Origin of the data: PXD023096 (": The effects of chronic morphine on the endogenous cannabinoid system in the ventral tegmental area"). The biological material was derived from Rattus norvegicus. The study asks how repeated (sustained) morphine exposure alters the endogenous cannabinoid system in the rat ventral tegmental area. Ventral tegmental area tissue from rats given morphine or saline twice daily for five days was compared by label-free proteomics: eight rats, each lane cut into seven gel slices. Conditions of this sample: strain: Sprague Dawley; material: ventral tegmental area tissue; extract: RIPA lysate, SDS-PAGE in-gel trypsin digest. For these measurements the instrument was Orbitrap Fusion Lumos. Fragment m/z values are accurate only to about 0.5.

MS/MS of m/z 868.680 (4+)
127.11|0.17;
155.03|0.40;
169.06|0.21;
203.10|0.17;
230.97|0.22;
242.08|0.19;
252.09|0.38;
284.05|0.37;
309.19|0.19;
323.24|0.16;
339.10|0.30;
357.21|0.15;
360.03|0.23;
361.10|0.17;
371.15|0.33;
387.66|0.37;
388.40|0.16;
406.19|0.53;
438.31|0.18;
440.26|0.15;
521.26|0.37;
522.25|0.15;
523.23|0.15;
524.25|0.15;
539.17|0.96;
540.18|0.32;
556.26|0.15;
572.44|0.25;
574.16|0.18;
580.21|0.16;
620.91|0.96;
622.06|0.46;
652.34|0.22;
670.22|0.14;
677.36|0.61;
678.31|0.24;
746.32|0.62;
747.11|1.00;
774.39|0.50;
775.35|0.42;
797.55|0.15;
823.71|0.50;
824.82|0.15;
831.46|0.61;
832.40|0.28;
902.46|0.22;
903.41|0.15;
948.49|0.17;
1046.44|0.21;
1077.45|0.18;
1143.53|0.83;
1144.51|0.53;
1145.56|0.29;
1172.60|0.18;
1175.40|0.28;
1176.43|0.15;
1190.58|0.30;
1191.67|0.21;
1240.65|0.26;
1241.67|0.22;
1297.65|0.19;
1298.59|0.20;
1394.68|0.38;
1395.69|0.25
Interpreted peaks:
339.10  b3-H2O or y7++
357.21  b3
387.66  y8++
438.31  b9-H3PO4++ or b4-H2O
523.23  y5
539.17  b11-H3PO4++ or b5-H3PO4
572.44  y13++
580.21  y6
620.91  y14++
677.36  y7
678.31  y7 iso1
746.32  y17++
774.39  y8
823.71  y19++
831.46  y9
832.40  y9 iso1
902.46  y10
903.41  y10 iso1
1046.44  y12
1077.45  b11-H3PO4
1143.53  y13
1144.51  y13 iso1
1175.40  b11
1176.43  b11 iso1
1190.58  b12-H3PO4
1191.67  b12-H3PO4 iso1
1240.65  y14
1241.67  y14 iso1
1297.65  y15
1298.59  y15 iso1
1394.68  y16
1395.69  y16 iso1
Proposed peptide: EKVVT(ph)PPAASDIPADSPAPGPPGPPGSAGPPGPPGPR
Estimated confidence: possible, 50%
Competing matches: EKVVTPPAASDIPADS(ph)PAPGPPGPPGSAGPPGPPGPR (possible, 40%)
The peaks do not settle the modification site.
From protein: SH3-containing GRB2-like protein 3-interacting protein 1 (Sgip1, P0DJJ3)
Location: 331-367